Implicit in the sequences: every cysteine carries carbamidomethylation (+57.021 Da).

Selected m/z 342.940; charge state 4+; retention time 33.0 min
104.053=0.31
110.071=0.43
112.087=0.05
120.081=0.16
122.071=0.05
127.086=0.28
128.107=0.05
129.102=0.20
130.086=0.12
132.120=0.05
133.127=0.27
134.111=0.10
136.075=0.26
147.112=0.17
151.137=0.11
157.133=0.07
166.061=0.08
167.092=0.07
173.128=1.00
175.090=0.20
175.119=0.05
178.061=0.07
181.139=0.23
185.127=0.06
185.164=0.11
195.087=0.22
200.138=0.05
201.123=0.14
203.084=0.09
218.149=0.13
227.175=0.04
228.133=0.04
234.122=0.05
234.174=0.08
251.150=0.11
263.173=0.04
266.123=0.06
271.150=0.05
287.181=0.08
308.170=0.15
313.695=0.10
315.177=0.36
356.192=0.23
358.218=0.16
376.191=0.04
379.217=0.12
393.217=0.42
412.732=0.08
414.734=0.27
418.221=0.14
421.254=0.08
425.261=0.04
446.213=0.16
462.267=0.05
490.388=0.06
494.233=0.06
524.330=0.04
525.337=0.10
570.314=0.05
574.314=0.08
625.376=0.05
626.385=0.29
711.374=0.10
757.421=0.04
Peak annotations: 147.112 [y1] | 218.149 [y2] | 574.314 [y5] | 711.374 [y6] | 356.192 [y6(2+)] | 412.732 [y7(2+)] | 462.267 [y8(2+)] | 315.177 [b3] | 446.213 [b4] | 129.102 [y1-18] | 130.086 [y1-17] | 200.138 [y2-18] | 201.123 [y2-17] | 287.181 [a3] | 418.221 [a4] | 494.233 [int(HQVE)] | 104.053 [imm M] | 110.071 [imm H] | 112.087 [imm R-17]
Peptide matches:
1. RTGMVIHQVEAK [0.99]
Elemental formula: C58H101N19O17S; Theoretical neutral mass: 1367.7344 Da; Matched intensity: 33%

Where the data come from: The material is from Homo sapiens. Recorded for this sample: material: cultured cells; method: SILAC triplex (light, medium, heavy), Q Exactive HCD DDA; mixed cell types: embryonic stem cells, embryonic stem cell-derived MSC, bone marrow-derived MSC; extract: chromatin-bound protein fraction; fraction: 12. Digestion was done with trypsin. How were the ions fragmented? By HCD.